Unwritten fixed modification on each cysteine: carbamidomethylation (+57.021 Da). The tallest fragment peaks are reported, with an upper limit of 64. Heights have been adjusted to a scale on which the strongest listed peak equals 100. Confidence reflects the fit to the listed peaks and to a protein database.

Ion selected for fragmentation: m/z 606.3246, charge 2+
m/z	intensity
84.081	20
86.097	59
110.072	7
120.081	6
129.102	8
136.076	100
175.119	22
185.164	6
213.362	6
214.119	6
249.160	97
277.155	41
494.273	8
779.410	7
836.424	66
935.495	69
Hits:
1. YLVGGVQ(deam)GVYR 0.95
Mods: deamidation on Q7
Molecular formula: C56H86N14O16
Calculated monoisotopic mass: 1210.6346 Da
Mass error: +0.0 ppm
Matched intensity: 90%
Backbone bonds with an ion: 5 of 10
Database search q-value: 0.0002
From protein: DNA-directed RNA polymerase subunit beta' (rpoC, A0AAJ5VCT3)
Position in protein: 1106-1116
Measured neutral mass: 1210.635 Da
Residues the ladder does not order: Y1-L2, G5-Q7, G8-Y10
Peak annotations: 136.076 immonium Y | 249.160 a2 | 935.495 y9 | 836.424 y8 | 86.097 immonium L/I | 277.155 b2 | 175.119 y1 | 494.273 y4 | 779.410 y7 | 214.119 int(VGG)

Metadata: The sample was prepared from Microbacterium sp. Sample details: strain: HG3. The proteins underwent trypsin digestion. Instrument for these spectra: Q Exactive HF.